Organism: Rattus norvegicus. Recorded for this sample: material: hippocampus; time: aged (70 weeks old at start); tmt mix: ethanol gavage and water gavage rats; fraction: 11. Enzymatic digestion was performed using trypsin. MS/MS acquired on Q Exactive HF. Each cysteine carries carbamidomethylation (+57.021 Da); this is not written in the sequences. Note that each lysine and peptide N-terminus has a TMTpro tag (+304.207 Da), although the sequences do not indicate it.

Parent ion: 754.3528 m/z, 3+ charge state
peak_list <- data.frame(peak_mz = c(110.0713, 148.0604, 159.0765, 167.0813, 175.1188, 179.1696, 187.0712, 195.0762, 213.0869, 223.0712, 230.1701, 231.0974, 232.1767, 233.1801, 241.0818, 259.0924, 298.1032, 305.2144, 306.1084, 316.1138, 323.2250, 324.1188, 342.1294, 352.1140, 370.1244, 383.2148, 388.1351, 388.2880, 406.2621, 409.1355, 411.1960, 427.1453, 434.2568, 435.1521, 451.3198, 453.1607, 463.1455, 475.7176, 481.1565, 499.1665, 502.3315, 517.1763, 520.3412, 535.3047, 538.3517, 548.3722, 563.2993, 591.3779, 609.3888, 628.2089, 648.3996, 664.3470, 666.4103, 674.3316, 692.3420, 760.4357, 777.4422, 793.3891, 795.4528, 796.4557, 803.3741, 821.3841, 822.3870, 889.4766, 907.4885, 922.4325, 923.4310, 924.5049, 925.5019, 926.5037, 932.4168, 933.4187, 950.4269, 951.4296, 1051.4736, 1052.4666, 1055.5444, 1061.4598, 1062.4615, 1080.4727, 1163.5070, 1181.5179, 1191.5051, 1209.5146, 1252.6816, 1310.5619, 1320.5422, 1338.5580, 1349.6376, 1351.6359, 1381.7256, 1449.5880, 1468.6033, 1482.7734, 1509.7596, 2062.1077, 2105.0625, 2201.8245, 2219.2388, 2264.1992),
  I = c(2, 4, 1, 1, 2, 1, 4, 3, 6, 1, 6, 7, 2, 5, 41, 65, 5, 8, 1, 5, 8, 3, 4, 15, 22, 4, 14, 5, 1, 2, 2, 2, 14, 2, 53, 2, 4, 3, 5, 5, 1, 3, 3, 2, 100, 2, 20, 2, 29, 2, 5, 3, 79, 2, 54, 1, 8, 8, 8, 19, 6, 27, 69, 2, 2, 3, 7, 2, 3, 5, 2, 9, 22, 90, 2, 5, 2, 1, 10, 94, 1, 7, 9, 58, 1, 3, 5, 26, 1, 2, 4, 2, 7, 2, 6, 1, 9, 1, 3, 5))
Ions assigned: 451.3198 is y1, 538.3517 is y2, 609.3888 is y3, 666.4103 is y4, 795.4528 is y5, 434.2568 is b1, 563.2993 is b2, 692.3420 is b3, 821.3841 is b4, 950.4269 is b5, 520.3412 is y2-18, 591.3779 is y3-18, 648.3996 is y4-18, 777.4422 is y5-18, 674.3316 is b3-18, 803.3741 is b4-18, 932.4168 is b5-18, 1061.4598 is b6-18, 406.2621 is a1, 535.3047 is a2, 664.3470 is a3, 793.3891 is a4, 922.4325 is a5, 298.1032 is internal EEG-18, 316.1138 is internal EEG, 370.1244 is internal EEE-18, 388.1351 is internal EEE, 517.1763 is internal EEEE, 305.2144 is cleaved tag
Peptide candidates:
  EEEEEEEEEEGASK (very high)
PTMs: only the fixed ones
Molecular formula: C80[13C]14H147N17[15N]4O42
Monoisotopic mass: 2260.0364 Da
Precursor error: +0.1 ppm
Share of listed intensity explained: 42%
Backbone bonds with an ion: 10 of 13
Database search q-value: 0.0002
Species: Rattus norvegicus
Observed mass: 2260.037 Da
Order taken from the database: none